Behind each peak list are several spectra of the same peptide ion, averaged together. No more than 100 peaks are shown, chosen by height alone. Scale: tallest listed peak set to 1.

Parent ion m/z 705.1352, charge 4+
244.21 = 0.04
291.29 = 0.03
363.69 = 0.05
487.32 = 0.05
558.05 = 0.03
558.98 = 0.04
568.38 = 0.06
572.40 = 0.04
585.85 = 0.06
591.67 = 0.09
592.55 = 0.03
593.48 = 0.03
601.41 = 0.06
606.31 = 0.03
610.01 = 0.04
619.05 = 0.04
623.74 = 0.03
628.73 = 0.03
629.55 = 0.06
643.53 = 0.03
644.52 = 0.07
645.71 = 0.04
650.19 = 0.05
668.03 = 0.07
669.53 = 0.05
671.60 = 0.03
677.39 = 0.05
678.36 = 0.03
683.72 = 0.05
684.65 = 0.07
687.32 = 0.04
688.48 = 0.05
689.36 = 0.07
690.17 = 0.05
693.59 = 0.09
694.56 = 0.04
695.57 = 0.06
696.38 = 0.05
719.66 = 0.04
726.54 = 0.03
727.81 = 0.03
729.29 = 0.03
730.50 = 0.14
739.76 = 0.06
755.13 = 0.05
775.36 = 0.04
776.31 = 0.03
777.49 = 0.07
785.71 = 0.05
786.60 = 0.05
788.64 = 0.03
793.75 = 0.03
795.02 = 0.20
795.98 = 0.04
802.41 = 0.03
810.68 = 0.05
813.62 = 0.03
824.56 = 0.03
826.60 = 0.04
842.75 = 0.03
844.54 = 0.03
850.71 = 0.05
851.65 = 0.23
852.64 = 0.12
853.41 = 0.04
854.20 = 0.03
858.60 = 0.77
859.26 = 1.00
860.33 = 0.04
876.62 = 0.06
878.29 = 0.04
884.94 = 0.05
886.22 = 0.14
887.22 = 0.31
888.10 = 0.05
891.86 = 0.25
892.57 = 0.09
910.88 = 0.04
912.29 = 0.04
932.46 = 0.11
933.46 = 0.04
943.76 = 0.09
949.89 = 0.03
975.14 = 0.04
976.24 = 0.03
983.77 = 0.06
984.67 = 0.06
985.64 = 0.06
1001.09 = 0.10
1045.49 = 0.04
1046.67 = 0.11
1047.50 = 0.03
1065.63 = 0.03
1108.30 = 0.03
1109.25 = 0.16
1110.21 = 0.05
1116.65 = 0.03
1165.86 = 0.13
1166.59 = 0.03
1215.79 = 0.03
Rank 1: (+144.10)-VPFISEDIALEC(+57.02)EGK(+144.10)DK(+144.10)YK(+144.10) - confident
Modifications: an iTRAQ 4-plex tag on the N-terminus, carbamidomethylation on C12, an iTRAQ 4-plex tag on K15, an iTRAQ 4-plex tag on K17 and an iTRAQ 4-plex tag on K19
Molecular formula: C116[13C]12H205N27[15N]4O37S
Explained intensity: 39%
Bonds covered: 12 of 18
Protein: Photosystem I reaction center subunit N, chloroplastic (PSAN, P49107)
Position in protein: 144-162
Species: Arabidopsis thaliana
Ion assignments: y18 3+ at 859.26; y11 2+ at 887.22; y10 2+ at 851.65; y9 2+ at 795.02; y15 2+ at 1109.25; y8 2+ at 730.50; y16 2+ at 1165.86; b7 at 932.46; b16 2+ at 1046.67; y13 2+ at 1001.09; y12 2+ at 943.76; y11 3+ at 591.67; b4 at 601.41; b5 at 688.48; b7 isotope at 933.46; b8 at 1045.49; b1 at 244.21; y1 at 291.29; b9 at 1116.65; y3 at 726.54

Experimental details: The sample originates from Arabidopsis thaliana. Dissociation method: CID. Fragment tolerance: 0.5 m/z.